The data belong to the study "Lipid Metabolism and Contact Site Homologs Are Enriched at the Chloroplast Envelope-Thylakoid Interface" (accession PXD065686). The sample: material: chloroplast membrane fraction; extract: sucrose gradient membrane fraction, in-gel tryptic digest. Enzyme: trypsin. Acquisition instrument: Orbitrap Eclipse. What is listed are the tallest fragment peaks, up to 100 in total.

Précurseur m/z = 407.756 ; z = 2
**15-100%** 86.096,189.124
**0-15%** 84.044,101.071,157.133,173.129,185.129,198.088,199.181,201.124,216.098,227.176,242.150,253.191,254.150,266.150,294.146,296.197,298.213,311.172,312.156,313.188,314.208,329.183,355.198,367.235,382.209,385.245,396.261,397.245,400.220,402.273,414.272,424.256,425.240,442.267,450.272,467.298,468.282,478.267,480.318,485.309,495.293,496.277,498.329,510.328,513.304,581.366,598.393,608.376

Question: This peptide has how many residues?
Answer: Peptide length = 8 residues.

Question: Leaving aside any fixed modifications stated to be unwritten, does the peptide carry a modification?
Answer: Negative.

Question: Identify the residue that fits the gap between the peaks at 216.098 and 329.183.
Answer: A difference of 113.085 is observed; it matches leucine or isoleucine (L/I), residue mass 113.084.

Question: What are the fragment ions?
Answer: [(84.044, "imm. Q-NH3"), (86.096, "imm. L/I"), (101.071, "a1"), (157.133, "int LA-CO"), (173.129, "int SL-CO"), (185.129, "int LA"), (189.124, "y2"), (198.088, "b2-H2O"), (199.181, "int LL-CO"), (201.124, "int SL"), (216.098, "b2"), (227.176, "int LL"), (296.197, "int SLL-H2O"), (298.213, "int LLA"), (311.172, "b3-H2O"), (312.156, "b3-NH3"), (314.208, "int SLL"), (329.183, "b3"), (385.245, "int SLLA"), (414.272, "a4"), (424.256, "b4-H2O"), (425.240, "b4-NH3"), (442.267, "b4"), (485.309, "a5"), (495.293, "b5-H2O"), (496.277, "b5-NH3"), (513.304, "b5"), (608.376, "b6-H2O")]

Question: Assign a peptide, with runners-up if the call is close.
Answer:
1. QSLLAIIG, probability 99%

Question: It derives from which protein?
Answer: Plastidal glycolate/glycerate translocator 1 (KIW84_043311, A0A9D4XEV5, Pisum sativum), residues 500 to 507.

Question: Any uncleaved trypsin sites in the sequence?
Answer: No missed cleavages.